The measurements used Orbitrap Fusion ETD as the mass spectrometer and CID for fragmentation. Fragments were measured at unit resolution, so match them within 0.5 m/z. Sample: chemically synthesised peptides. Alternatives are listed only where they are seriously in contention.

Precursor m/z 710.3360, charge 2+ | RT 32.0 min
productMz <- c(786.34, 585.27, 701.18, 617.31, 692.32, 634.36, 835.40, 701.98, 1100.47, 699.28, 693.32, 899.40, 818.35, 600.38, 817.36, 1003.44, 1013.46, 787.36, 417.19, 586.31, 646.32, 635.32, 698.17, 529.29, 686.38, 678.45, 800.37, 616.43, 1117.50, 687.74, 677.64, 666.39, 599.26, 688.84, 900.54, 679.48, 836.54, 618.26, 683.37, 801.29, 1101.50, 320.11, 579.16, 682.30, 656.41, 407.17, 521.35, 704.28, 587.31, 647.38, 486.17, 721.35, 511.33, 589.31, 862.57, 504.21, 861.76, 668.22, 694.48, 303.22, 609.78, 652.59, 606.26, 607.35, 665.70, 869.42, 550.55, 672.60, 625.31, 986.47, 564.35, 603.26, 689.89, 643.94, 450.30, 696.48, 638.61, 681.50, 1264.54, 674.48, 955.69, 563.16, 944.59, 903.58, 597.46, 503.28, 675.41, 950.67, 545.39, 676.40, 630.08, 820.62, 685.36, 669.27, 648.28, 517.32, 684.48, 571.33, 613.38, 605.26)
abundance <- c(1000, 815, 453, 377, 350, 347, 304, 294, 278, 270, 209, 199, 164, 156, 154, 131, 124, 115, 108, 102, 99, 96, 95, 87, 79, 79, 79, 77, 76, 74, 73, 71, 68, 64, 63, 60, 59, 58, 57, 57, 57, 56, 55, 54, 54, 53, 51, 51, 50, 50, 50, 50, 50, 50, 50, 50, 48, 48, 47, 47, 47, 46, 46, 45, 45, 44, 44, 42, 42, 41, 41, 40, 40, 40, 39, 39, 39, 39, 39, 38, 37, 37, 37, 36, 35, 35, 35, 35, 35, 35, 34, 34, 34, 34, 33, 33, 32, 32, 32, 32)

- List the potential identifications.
  GYVSNISNPANFH, near certain, 99%

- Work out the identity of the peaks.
  303.22 = y2 | 320.11 = b3 | 407.17 = b4 | 417.19 = y3 | 503.28 = b5-H2O | 504.21 = b5-NH3 | 521.35 = b5 | 585.27 = y5 | 586.31 = y5 13C | 600.38 = y11(2+) | 617.31 = b6-NH3 | 618.26 = b6-NH3 13C | 634.36 = b6 | 635.32 = b6 13C | 699.28 = y6 | 701.18 = precursor-H2O(2+) | 704.28 = b7-NH3 | 721.35 = b7 | 786.34 = y7 | 787.36 = y7 13C | 817.36 = b8-H2O | 818.35 = b8-NH3 | 835.40 = b8 | 836.54 = b8 13C | 899.40 = y8 | 900.54 = y8 13C | 986.47 = b10-NH3 | 1003.44 = b10 | 1013.46 = y9 | 1100.47 = y10 | 1101.50 = y10 13C | 1117.50 = b11 | 1264.54 = b12

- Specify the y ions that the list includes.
  y2, y3, y5, y6, y7, y8, y9, y10 and y11.

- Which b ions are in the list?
  b3, b4, b5, b6, b7, b8, b10, b11 and b12.